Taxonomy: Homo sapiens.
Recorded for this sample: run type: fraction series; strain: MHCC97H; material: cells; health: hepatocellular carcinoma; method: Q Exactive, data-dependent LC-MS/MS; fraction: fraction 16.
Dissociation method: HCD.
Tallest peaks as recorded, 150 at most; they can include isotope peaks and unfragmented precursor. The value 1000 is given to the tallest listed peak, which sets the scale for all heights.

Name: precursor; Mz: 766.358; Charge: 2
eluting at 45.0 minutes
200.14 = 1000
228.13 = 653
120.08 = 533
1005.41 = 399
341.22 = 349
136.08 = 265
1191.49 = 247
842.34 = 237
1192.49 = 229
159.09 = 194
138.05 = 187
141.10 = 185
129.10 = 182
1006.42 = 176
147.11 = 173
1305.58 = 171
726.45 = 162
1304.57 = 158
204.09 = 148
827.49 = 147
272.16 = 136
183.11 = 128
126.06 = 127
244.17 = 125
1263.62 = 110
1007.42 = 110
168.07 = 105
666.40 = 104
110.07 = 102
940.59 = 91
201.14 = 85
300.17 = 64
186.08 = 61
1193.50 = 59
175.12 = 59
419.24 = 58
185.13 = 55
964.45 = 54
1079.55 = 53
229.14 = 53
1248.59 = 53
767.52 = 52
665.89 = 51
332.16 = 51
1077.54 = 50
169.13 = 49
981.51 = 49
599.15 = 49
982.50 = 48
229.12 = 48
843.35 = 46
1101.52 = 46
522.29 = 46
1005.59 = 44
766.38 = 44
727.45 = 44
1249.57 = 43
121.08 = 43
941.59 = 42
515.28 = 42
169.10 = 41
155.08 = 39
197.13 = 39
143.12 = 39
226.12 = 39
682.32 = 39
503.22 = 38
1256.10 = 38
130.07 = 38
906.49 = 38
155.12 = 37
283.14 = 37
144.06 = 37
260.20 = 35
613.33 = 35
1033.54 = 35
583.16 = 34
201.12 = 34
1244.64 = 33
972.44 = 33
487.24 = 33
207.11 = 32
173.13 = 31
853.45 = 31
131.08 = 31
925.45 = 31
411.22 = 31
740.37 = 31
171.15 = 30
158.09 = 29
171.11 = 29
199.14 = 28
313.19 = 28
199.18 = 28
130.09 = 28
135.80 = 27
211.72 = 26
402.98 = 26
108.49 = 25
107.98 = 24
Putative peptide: NILWYC(+57.02)C(+57.02)DFLK
Confidence: 0.99
Not ruled out: none
Elemental formula: C71H102N16O18S2 | Calculated monoisotopic mass: 1530.6999 Da | Intensity explained: 58% | Taxon: Homo sapiens | Order not fixed by the main ion series: N1-I2, D8-F9
Fragment annotation:
mz,ion
120.08,imm F
121.08,imm F M+1
129.10,y1-H2O
130.09,y1-NH3
136.08,imm Y
147.11,y1
159.09,imm W
200.14,a2
201.14,a2 M+1
228.13,b2
229.14,b2 M+1
260.20,y2
300.17,internal LW
341.22,b3
503.22,y7(2+)
522.29,y4
583.16,internal C(+57.02)C(+57.02)DF
599.15,internal YC(+57.02)C(+57.02)D
682.32,y5
842.34,y6
843.35,y6 M+1
1005.41,y7
1006.42,y7 M+1
1007.42,y7 M+2
1191.49,y8
1192.49,y8 M+1
1193.50,y8 M+2
1304.57,y9
1305.58,y9 M+1